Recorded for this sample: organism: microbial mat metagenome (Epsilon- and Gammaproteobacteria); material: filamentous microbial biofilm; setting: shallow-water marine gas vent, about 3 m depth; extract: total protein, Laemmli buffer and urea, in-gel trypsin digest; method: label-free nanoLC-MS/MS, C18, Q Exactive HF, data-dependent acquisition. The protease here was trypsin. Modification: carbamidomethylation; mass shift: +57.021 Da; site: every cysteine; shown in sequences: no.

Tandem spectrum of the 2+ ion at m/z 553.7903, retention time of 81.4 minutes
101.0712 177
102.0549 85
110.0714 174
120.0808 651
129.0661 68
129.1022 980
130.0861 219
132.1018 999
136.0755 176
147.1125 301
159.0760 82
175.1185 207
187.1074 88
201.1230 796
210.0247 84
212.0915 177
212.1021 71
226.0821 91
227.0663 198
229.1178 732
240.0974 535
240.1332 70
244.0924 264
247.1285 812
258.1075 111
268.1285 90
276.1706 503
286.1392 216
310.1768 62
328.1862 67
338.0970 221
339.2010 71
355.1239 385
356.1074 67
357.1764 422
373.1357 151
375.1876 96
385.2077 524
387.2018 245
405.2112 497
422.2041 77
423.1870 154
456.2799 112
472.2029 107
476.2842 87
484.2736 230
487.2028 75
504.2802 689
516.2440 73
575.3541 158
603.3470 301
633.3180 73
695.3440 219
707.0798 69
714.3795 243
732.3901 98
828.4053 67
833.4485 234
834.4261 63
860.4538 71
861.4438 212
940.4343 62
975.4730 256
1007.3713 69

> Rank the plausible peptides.
FKEVVEQDI, very strong, 99%

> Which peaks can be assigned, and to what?
132.1018 y1 +I, 247.1285 y2 +D, 375.1876 y3 +Q, 276.1706 b2 +FK, 405.2112 b3 +E, 504.2802 b4 +V, 603.3470 b5 +V, 732.3901 b6 +E, 860.4538 b7 +Q, 975.4730 b8 +D, 229.1178 y2-H2O, 357.1764 y3-H2O, 487.2028 y4-NH3, 387.2018 b3-H2O, 714.3795 b6-H2O, 476.2842 a4, 575.3541 a5, 240.0974 internal EQ-H2O, 244.0924 internal QD, 258.1075 internal EQ, 310.1768 internal EVV-H2O, 328.1862 internal EVV, 355.1239 internal EQD-H2O, 373.1357 internal EQD, 456.2799 internal KEVV, 472.2029 internal VEQD, 101.0712 immonium Q, 102.0549 immonium E, 120.0808 immonium F

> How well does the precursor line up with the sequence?
Since the calculated m/z is 553.7900, the error works out to +0.5 ppm.

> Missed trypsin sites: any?
1, C-terminal to K2.

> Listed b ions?
b2, b3, b4, b5, b6, b7 and b8.

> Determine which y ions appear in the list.
y1, y2 and y3.